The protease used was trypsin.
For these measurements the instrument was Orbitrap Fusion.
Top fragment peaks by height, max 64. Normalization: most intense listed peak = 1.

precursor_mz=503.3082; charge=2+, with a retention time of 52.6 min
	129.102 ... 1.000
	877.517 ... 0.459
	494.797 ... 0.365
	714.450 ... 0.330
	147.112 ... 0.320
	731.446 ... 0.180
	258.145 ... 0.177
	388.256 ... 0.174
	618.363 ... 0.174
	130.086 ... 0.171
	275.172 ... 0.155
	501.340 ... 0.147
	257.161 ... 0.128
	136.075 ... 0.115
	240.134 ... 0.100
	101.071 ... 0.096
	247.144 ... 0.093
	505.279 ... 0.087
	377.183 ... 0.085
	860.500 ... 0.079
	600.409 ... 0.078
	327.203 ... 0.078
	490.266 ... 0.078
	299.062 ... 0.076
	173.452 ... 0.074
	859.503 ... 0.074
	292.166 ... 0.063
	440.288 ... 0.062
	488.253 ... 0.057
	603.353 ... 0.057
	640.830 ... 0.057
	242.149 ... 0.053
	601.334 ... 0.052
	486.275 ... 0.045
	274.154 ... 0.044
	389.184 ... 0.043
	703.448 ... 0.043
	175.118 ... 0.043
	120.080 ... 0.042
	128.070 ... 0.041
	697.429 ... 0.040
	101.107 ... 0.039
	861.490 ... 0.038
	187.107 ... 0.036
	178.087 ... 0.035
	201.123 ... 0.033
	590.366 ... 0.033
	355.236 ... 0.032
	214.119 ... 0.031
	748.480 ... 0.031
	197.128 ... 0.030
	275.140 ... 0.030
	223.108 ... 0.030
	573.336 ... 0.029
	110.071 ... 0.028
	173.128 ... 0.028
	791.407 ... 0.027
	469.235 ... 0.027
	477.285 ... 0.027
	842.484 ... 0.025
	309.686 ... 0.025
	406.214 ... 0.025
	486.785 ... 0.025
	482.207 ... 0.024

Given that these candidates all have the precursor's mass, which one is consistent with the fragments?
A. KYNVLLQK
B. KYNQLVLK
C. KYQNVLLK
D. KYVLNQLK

The answer is A, KYNVLLQK. Matching the b and y ions to the spectrum gives 13 for A, 7 for B, 5 for C and 8 for D.

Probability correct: 0.99
Peak annotations: 147.112 y1 +K, 275.172 y2 +Q, 388.256 y3 +L, 501.340 y4 +L, 600.409 y5 +V, 714.450 y6 +N, 877.517 y7 +Y, 292.166 b2 +KY, 505.279 b4 +NV, 618.363 b5 +L, 309.686 b5^2, 731.446 b6 +L, 859.503 b7 +Q, 129.102 y1-H2O, 130.086 y1-NH3, 257.161 y2-H2O, 258.145 y2-NH3, 697.429 y6-NH3, 274.154 b2-H2O, 275.140 b2-NH3, 389.184 b3-NH3, 488.253 b4-NH3, 601.334 b5-NH3, 842.484 b7-NH3, 101.107 a1, 477.285 a4, 590.366 a5, 703.448 a6, 494.797 p-NH3^2, 214.119 internal NV, 242.149 internal LQ, 327.203 internal NVL, 355.236 internal LLQ, 377.183 internal YNV, 440.288 internal NVLL, 490.266 internal YNVL, 101.071 immonium Q, 136.075 immonium Y, 860.500 b7+i